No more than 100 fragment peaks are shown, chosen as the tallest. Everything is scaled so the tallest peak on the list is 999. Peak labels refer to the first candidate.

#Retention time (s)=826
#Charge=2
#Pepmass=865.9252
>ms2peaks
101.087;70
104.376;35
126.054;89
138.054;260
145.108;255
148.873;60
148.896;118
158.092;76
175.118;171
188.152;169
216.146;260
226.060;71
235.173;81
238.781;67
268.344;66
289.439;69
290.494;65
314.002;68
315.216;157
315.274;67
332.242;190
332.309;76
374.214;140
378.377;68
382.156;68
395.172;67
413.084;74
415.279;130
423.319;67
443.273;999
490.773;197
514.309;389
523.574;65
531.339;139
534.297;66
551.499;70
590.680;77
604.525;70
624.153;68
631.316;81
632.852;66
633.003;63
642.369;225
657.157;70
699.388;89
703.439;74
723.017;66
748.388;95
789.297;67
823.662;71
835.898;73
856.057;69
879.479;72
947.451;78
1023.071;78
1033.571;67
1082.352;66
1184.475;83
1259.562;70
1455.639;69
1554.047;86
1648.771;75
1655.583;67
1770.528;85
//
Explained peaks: 145.11 tag ion | 158.09 y1-NH3 | 175.12 y1 | 188.15 a1 | 216.15 b1 | 315.22 b2 | 374.21 y3 | 415.28 a3 | 443.27 b3 | 514.31 b4 | 631.32 y5 | 642.37 b5 | 699.39 b6
Peptide candidates: {"[iTRAQ4plex]-AVQAQGGESQQEAQR": "99%"}
Formula: C66[13C]3H115N24[15N]O27 | Monoisotopic mass: 1729.8465 Da | Precursor mass error: -6.2 ppm | Intensity explained: 43% | From protein: Nuclear mitotic apparatus protein 1 (NUMA1, Q14980) | Measured neutral mass: 1729.836 Da

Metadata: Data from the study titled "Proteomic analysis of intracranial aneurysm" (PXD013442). The analysed material came from Homo sapiens. Experimental condition: material: brain vessel tissue; groups in itraq mix: control and three intracranial aneurysm subgroups (pooled). Peptides were produced with trypsin as the protease. Peptides were fragmented with HCD and the spectra were recorded on LTQ Orbitrap.